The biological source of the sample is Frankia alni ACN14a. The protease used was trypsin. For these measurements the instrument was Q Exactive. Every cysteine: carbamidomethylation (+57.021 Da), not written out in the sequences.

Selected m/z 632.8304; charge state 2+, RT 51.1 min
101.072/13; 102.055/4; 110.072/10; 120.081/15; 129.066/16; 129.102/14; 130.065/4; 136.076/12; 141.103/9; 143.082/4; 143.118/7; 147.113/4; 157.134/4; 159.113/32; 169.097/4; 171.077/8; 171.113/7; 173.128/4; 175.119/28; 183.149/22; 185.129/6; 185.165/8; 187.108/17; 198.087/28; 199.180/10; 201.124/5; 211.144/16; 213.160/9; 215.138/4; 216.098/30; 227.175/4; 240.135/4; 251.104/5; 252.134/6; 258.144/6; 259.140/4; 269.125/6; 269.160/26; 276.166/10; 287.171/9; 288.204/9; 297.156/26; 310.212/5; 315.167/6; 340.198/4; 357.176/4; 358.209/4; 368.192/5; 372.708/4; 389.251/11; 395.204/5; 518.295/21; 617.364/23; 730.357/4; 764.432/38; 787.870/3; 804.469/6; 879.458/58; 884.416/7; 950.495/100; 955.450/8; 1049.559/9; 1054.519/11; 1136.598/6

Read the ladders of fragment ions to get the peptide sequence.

Converting the precursor at m/z 632.8304 (2+) to neutral mass gives 1263.646 Da.

y series (read from the C-terminus; start 19.018, water plus a proton):
y1 175.119: +156.101 = R
y2 276.166: +101.047 = T
y3 389.251: +113.085 = L/I
y4 518.295: +129.044 = E
y5 617.364: +99.069 = V
y6 764.432: +147.068 = F
y7 879.458: +115.026 = D
y8 950.495: +71.037 = A
y9 1049.559: +99.064 = V
y10 1136.598: +87.039 = S
Subtracting the last y ion from MH+: 128.06 = perhaps Q, or A + G (order unknown)

The b ladder begins at 1.007 (a proton) and is read from the N-terminus:
b? 129.066: +128.059 = perhaps Q, or A + G (order unknown)
b? 216.098: +87.032 = S
b? 315.167: +99.069 = V

The steps fix <128.059>SVADFVELTR, where a mass stands for residues that they leave open. Each L may be isoleucine.

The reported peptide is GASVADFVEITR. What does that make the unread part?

128.059: GA, 128.059 by calculation
Whole peptide: calculated 1263.646 Da, measured 1263.646.

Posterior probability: 99%
Fragment assignments: [(101.072, "a2"), (102.055, "E immonium"), (120.081, "F immonium"), (129.066, "b2"), (143.118, "VA-CO internal"), (159.113, "SV-CO internal"), (169.097, "SV-H2O internal"), (171.113, "VA internal"), (175.119, "y1"), (187.108, "SV internal"), (198.087, "b3-H2O"), (215.138, "IT internal"), (216.098, "b3"), (240.135, "ASV-H2O internal"), (258.144, "ASV internal"), (259.140, "y2-NH3"), (276.166, "y2"), (287.171, "a4"), (297.156, "b4-H2O"), (315.167, "b4"), (368.192, "b5-H2O"), (389.251, "y3"), (518.295, "y4"), (617.364, "y5"), (764.432, "y6"), (879.458, "y7"), (950.495, "y8"), (1049.559, "y9"), (1136.598, "y10")]